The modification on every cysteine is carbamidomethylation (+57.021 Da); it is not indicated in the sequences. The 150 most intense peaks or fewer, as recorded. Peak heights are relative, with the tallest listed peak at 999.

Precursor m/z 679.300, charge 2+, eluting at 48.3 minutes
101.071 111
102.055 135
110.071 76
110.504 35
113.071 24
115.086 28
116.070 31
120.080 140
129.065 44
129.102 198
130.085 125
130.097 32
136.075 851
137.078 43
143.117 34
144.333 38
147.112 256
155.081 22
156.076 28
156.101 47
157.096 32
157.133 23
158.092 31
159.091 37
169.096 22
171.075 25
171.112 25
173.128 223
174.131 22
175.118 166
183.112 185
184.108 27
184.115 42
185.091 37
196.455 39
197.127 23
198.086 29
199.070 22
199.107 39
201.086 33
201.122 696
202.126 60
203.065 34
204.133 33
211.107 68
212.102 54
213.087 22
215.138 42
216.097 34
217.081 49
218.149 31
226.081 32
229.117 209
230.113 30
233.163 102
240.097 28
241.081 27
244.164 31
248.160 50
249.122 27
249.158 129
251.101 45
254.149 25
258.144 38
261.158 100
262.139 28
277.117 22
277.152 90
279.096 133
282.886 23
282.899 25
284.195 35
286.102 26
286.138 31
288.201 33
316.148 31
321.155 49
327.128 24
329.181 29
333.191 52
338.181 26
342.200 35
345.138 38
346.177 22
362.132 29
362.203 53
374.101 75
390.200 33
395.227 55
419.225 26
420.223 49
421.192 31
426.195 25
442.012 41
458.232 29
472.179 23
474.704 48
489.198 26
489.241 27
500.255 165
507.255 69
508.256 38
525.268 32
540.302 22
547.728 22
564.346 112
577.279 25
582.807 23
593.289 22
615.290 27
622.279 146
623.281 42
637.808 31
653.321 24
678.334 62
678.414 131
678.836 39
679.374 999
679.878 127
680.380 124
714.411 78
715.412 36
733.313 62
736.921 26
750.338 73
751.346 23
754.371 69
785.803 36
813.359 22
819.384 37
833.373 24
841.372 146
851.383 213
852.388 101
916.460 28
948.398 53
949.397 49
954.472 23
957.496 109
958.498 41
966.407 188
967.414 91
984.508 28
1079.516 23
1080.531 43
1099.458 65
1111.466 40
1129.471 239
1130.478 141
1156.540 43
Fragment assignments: 101.071 [Imm-Q] | 102.055 [a(1)] | 129.102 [y(1)-H2O] | 130.085 [y(1)-NH3] | 136.075 [Imm-Y] | 137.078 [Imm-Y M+1] | 147.112 [y(1)] | 159.091 [Imm-W] | 199.070 [internal DT-H2O] | 201.122 [a(2)] | 202.126 [a(2) M+1] | 203.065 [internal DS] | 211.107 [b(2)-H2O] | 212.102 [internal TQ-H2O] | 217.081 [internal DT] | 229.117 [b(2)] | 230.113 [internal TQ] | 251.101 [internal YD-CO] | 279.096 [internal YD] | 327.128 [internal DTQ-H2O] | 333.191 [y(2)] | 345.138 [internal DTQ] | 420.223 [y(3)] | 426.195 [y(7)²⁺] | 474.704 [y(8)-H2O²⁺] | 489.198 [b(4)-H2O] | 489.241 [y(4)-H2O] | 507.255 [y(4)] | 508.256 [y(4) M+1] | 622.279 [y(5)] | 623.281 [y(5) M+1] | 733.313 [y(6)-NH3] | 750.338 [y(6)] | 751.346 [y(6) M+1] | 833.373 [y(7)-H2O] | 851.383 [y(7)] | 852.388 [y(7) M+1] | 948.398 [y(8)-H2O] | 949.397 [y(8)-H2O M+1] | 966.407 [y(8)] | 967.414 [y(8) M+1] | 1111.466 [y(9)-H2O] | 1129.471 [y(9)] | 1130.478 [y(9) M+1]
Candidate peptides: {"EVYDTQDSSWK": "high"}
Modified residues: none
Molecular formula: C59H84N14O23
Monoisotopic mass: 1356.5834 Da
Explained intensity: 45%
Backbone bonds with an ion: 9 of 10
Neutral mass: 1356.585 Da

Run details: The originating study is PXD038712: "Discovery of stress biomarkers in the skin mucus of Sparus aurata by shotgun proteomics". Taxonomy: Sparus aurata. Sample details: material: skin mucus; treatment: hypoxia. The proteins were cleaved with trypsin. Which instrument? Q Exactive.